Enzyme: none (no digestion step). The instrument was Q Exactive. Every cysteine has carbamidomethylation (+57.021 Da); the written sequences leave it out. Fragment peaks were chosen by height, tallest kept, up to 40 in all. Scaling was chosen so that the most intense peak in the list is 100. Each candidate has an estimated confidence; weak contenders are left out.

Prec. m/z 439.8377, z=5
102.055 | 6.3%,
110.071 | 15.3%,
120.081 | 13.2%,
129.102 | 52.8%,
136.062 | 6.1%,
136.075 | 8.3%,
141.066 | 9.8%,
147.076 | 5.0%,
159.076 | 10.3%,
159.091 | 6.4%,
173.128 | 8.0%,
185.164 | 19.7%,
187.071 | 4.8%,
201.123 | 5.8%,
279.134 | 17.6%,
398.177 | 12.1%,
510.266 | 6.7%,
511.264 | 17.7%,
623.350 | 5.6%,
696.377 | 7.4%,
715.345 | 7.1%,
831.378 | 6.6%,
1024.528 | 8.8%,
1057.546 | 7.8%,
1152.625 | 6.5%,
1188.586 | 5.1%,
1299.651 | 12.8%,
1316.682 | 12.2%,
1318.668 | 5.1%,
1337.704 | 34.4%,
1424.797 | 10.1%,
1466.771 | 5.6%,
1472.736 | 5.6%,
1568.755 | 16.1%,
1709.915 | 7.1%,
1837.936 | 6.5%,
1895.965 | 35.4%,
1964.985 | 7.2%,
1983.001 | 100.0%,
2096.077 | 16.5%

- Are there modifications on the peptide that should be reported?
  No, none.

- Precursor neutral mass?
  Take the m/z, subtract 1.00728, multiply what remains by 5, and you get 2194.152 Da.

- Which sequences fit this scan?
  VLSGEDKSNIKAAWGKIGGHGA, secure, 99%

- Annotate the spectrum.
  1983.001 -> y20+; 1895.965 -> y19+; 185.164 -> a2+; 511.264 -> y6+; 2096.077 -> y21+; 110.071 -> imm H; 398.177 -> y5+; 159.076 -> internal-GE-CO; 1024.528 -> y11+; 173.128 -> internal-LS-CO; 696.377 -> y8+; 1964.985 -> y20-H2O+; 1709.915 -> y17+; 1152.625 -> y12+; 159.091 -> imm W; 102.055 -> imm E; 201.123 -> internal-LS; 1466.771 -> y15+; 147.076 -> y2+; 187.071 -> internal-GE